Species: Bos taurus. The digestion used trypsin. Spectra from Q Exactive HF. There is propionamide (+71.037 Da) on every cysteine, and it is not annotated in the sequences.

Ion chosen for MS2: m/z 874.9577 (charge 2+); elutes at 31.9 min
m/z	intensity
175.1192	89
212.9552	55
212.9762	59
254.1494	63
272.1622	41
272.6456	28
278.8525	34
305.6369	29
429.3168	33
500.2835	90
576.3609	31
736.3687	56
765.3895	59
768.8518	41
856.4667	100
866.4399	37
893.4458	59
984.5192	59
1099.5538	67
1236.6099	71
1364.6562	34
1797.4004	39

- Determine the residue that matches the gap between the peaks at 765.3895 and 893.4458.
  gap=128.0563; residue=glutamine (Q); residue mass=128.0586

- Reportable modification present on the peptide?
  The answer is no.

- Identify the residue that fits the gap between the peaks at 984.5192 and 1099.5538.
  That is a gap of 115.0346, so it matches aspartate (D) (residue mass 115.0269).

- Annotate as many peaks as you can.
  175.12	y1 +R
500.28	y4 +PLD
856.47	y7 +PMK
984.52	y8 +Q
1099.55	y9 +D
1236.61	y10 +H
1364.66	y11 +Q
272.16	b3 +LSA
765.39	b7
893.45	b8 +Q
254.15	b3-H2O
866.44	precursor-NH3++

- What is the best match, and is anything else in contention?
  LSAIQHDQPMKPLDR [secure]

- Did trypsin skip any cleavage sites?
  It has none.

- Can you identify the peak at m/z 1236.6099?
  Ion: y10. m/z: 1236.6099. Corresponds to the last 10 residues (HDQPMKPLDR), charge 1+.

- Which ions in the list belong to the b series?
  b3, b7 and b8.

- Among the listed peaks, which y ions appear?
  y1, y4, y7, y8, y9, y10 and y11.